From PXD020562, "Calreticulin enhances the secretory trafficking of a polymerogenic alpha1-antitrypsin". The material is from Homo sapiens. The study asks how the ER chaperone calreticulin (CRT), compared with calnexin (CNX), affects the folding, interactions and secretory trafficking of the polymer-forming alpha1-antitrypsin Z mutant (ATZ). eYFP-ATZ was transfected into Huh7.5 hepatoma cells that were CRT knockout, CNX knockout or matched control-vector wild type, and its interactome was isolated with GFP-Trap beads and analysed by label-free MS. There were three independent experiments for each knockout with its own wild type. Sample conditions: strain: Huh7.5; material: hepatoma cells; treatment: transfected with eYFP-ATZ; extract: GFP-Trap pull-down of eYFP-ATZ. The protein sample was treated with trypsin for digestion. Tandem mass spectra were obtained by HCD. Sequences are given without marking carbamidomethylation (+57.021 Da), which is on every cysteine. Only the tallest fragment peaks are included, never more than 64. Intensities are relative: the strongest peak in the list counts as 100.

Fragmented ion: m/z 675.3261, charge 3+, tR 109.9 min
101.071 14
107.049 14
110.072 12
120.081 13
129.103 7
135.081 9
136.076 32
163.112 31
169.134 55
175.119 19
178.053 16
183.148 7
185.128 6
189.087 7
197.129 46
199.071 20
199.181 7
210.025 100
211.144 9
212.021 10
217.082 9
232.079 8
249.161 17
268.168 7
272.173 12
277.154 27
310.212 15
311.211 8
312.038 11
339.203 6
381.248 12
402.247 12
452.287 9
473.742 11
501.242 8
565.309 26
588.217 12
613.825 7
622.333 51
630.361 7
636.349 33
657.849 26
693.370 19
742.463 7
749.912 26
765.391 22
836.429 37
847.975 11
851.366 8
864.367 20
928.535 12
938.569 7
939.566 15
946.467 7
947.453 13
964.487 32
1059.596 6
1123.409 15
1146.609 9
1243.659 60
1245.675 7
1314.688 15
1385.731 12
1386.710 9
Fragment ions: 175.119 (y1 +R); 402.247 (y3 +IN); 565.309 (y4 +Y); 636.349 (y5 +A); 765.391 (y6 +E); 836.429 (y7 +A); 964.487 (y8 +Q); 277.154 (b2 +LY); 864.367 (b7); 947.453 (y8-NH3); 473.742 (y8-H2O^2+); 249.161 (a2); 101.071 (imm Q); 136.076 (imm Y)
Putative IDs:
#1 LYLEDDDPVQAEAYINR 99%
Mods: none | Molecular formula: C89H134N22O32 | Precursor error: +1.5 ppm | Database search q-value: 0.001 | Source protein: COP9 signalosome complex subunit 4 (COPS4, Q9BT78) | Organism: Homo sapiens | Observed mass: 2022.956 Da